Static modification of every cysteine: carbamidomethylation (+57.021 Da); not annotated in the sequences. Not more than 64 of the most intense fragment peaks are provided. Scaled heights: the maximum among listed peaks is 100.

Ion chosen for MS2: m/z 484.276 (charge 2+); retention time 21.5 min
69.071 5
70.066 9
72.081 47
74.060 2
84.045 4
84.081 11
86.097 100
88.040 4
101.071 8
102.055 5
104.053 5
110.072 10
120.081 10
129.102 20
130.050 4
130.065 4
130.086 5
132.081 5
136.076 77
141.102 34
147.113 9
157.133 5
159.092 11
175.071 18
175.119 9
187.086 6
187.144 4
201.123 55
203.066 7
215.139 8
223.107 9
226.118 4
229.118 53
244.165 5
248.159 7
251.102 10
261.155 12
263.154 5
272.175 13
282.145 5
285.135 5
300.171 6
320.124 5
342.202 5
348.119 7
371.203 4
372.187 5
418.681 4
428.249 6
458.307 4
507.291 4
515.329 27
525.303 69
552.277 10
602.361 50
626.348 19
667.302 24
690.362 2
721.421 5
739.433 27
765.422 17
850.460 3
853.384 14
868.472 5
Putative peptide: VELTPPSPK
Confidence: high, 99%
Mods: none | Calculated monoisotopic mass: 966.5386 Da | Explained intensity: 51% | From protein: ATP synthase subunit g (NEZAVI_LOCUS15401, A0A9P0MWM5) | Protein positions: 25-33 | Organism: Nezara viridula | Neutral mass: 966.537 Da | Stretches of unproven order: P6-S7
Fragment assignments:
69.071 5 ?
70.066 9 Imm-P
72.081 47 Imm-V
74.060 2 Imm-T
84.045 4 Imm-E-H2O
84.081 11 Imm-K-NH3
86.097 100 Imm-L/I
88.040 4 ?
101.071 8 ?
102.055 5 Imm-E
104.053 5 ?
110.072 10 ?
120.081 10 ?
129.102 20 y1-H2O+
130.050 4 ?
130.065 4 ?
130.086 5 y1-NH3+
132.081 5 ?
136.076 77 ?
141.102 34 ?
147.113 9 y1+
157.133 5 ?
159.092 11 ?
175.071 18 ?
175.119 9 ?
187.086 6 ?
187.144 4 int(LT-CO)
201.123 55 a2+
203.066 7 ?
215.139 8 int(LT)
223.107 9 ?
226.118 4 ?
229.118 53 b2+
244.165 5 y2+
248.159 7 ?
251.102 10 ?
261.155 12 ?
263.154 5 y5++
272.175 13 ?
282.145 5 int(PPS)
285.135 5 ?
300.171 6 ?
320.124 5 ?
342.202 5 b3+
348.119 7 ?
371.203 4 ?
372.187 5 ?
418.681 4 ?
428.249 6 y4+
458.307 4 ?
507.291 4 y5-H2O+
515.329 27 ?
525.303 69 y5+
552.277 10 ?
602.361 50 ?
626.348 19 y6+
667.302 24 ?
690.362 2 ?
721.421 5 y7-H2O+
739.433 27 y7+
765.422 17 ?
850.460 3 y8-H2O+
853.384 14 ?
868.472 5 y8+
Probable co-eluting peptide: DSYSGGIIR/2 at m/z 484.25, with y1+ 175.12, b2+ 203.07, y4+ 458.31, y5+ 515.33, y6+ 602.36, y7+ 765.42

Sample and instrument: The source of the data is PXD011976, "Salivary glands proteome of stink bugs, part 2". The origin of the sample is Nezara viridula. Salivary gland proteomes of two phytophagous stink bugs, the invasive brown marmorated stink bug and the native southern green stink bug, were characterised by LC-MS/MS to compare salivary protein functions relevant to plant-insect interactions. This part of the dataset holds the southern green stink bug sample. Recorded for this sample: material: salivary glands; sex and stage: mature female; extract: soluble protein extract, trypsin digest. Digestion enzyme: trypsin. Measurements were performed with Q Exactive Plus as the instrument.